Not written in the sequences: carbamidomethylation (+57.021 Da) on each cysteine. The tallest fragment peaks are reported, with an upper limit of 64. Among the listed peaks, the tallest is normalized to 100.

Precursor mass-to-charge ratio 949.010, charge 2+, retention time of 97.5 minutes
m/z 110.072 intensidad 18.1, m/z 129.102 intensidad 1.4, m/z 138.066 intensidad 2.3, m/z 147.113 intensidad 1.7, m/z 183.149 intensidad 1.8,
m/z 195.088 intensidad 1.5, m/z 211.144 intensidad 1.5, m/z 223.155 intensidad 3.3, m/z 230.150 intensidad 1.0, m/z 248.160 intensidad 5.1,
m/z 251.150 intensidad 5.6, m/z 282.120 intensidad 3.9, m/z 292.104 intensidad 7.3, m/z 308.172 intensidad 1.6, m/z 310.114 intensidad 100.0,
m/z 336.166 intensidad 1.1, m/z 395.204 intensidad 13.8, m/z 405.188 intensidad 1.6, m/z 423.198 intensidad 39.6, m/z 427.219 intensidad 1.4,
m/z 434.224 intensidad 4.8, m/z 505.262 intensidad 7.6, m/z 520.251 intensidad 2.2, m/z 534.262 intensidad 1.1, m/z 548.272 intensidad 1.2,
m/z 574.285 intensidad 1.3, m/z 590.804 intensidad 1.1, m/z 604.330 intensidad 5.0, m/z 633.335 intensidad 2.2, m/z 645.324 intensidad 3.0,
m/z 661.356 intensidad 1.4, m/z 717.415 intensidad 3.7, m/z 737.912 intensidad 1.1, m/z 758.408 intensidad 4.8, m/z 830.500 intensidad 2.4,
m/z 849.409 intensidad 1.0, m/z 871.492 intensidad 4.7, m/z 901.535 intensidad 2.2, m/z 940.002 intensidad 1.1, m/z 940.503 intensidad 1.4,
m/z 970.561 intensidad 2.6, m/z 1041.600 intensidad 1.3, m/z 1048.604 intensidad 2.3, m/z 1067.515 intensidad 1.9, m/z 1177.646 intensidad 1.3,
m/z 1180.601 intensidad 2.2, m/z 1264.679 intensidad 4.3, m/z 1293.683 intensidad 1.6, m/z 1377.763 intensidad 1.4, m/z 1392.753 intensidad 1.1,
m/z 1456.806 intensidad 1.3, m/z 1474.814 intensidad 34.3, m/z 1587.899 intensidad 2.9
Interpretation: DGHLPISEFALLVAGETK
Assignment confidence: 0.99
Explained intensity: 94%
Bonds covered: 14 of 17
From protein: Envoplakin (EVPL, Q92817)
Protein positions: 1768-1785
Residues whose order the peaks leave open: D1-H3, G15-E16
Identified fragments: b3 (310.114) | b4 (423.198) | y14 (1474.814) | imm H (110.072) | a4 (395.204) | y5 (505.262) | b3-H2O (292.104) | int. HL (251.150) | y2 (248.160) | y6 (604.330) | y4 (434.224) | y12 (1264.679) | a3 (282.120) | y7 (717.415) | int. HL-CO (223.155) | int. PISEFA (645.324) | y15 (1587.899) | y8 (830.500) | y10 (1048.604) | b11 (1180.601) | b5 (520.251) | y9 (901.535) | b6 (633.335) | b10 (1067.515) | int. LP-CO (183.149) | y1 (147.113) | int. GHL (308.172) | b4-H2O (405.188) | b12 (1293.683) | int. GH (195.088) | int. LP (211.144) | int. PISE (427.219) | y1-H2O (129.102) | y13 (1377.763) | precursor-H2O++ iso1 (940.503) | y11 (1177.646) | y14-H2O (1456.806) | int. PISEF (574.285) | y14++ (737.912) | precursor-H2O++ (940.002) | b10++ (534.262) | b13 (1392.753) | b11++ (590.804) | y2-H2O (230.150) | b8 (849.409)

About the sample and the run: Organism(s): Homo sapiens. Proteins were proteolysed with trypsin. The technique used to fragment the peptides was HCD.